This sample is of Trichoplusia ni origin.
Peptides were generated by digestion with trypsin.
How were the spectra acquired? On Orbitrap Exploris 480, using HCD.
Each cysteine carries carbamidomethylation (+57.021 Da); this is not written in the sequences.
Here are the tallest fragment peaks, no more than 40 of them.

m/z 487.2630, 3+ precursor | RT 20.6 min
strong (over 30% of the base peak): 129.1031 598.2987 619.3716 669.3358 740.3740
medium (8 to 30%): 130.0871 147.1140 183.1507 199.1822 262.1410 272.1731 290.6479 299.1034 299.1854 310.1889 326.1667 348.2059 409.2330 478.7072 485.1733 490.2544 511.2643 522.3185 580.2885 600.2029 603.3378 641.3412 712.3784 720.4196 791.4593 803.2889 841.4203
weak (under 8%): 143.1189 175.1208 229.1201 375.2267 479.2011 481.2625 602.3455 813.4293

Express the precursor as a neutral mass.
1458.767 Da, found by subtracting 1.00728 from the m/z and multiplying the difference by 3.

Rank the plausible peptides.
RAAPDSAATPIHPR (prob. 0.99)

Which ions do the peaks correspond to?
* 619.3716 = y5
* 669.3358 = b7
* 740.3740 = b8
* 598.2987 = b6
* 272.1731 = y2
* 511.2643 = b5
* 580.2885 = b6-H2O
* 310.1889 = y5²⁺
* 409.2330 = y3
* 720.4196 = y6
* 712.3784 = a8
* 641.3412 = a7
* 791.4593 = y7
* 522.3185 = y4
* 326.1667 = b7-H2O²⁺
* 841.4203 = b9
* 290.6479 = b6-H2O²⁺
* 299.1854 = b3
* 348.2059 = int PIH
* 813.4293 = a9
* 175.1208 = y1
* 481.2625 = prec-H2O³⁺
* 602.3455 = y5-NH3

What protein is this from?
Uncharacterized protein LOC113496765 (LOC113496765, A0A7E5VU75), residues 682 to 695.

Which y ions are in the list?
y1, y2, y3, y4, y5, y6 and y7.

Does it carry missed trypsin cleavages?
1, namely after R1.